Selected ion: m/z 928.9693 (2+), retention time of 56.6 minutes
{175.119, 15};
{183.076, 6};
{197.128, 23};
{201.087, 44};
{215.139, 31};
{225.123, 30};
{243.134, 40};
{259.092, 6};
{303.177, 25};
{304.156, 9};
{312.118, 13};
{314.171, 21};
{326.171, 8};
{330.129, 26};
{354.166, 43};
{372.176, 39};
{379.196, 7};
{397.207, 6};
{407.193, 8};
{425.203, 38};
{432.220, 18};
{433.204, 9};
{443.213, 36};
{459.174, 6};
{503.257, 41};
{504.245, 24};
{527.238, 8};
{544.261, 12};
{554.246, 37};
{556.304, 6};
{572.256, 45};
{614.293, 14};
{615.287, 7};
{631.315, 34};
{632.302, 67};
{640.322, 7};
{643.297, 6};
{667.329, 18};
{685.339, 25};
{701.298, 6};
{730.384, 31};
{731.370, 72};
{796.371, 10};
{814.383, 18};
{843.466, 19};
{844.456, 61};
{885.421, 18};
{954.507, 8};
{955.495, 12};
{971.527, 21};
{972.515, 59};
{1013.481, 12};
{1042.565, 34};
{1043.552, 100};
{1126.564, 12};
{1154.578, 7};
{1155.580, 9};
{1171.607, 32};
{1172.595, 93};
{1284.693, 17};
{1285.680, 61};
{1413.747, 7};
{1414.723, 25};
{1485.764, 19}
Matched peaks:
y1: 175.119
int(EA-H2O): 183.076
int(EA): 201.087
a2: 215.139
b2-H2O: 225.123
b2: 243.134
y2: 303.177
int(EAE-H2O): 312.118
int(LEA): 314.171
int(EAE): 330.129
b3-H2O: 354.166
b3: 372.176
b4-H2O: 425.203
y3: 432.220
b4: 443.213
y4: 503.257
a5: 544.261
b5-H2O: 554.246
b5: 572.256
y5-H2O: 614.293
y5: 632.302
b6-H2O: 667.329
b6: 685.339
y6: 731.370
b7-H2O: 796.371
b7: 814.383
y7: 844.456
b8: 885.421
y8-H2O: 954.507
y8-NH3: 955.495
y8: 972.515
b9: 1013.481
y9: 1043.552
b10: 1126.564
y10-H2O: 1154.578
y10-NH3: 1155.580
y10: 1172.595
y11: 1285.680
y12: 1414.723
y13: 1485.764
Peptide call: ELEAELEAQLVQ(deam)AEQR
Confidence: almost certain
Calculated mass: 1855.9163 Da
Mass error: +4.1 ppm
Explained intensity: 79%
Backbone bonds with an ion: 14 of 15
Source protein: Nuclear distribution protein nudE-like 1 (NDEL1, Q9GZM8)
Residues: 46-61
Neutral mass: 1855.924 Da
Order not fixed by the main ion series: E1-L2

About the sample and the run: The biological source of the sample is Homo sapiens. Enzyme used for proteolysis: trypsin. These are HCD spectra.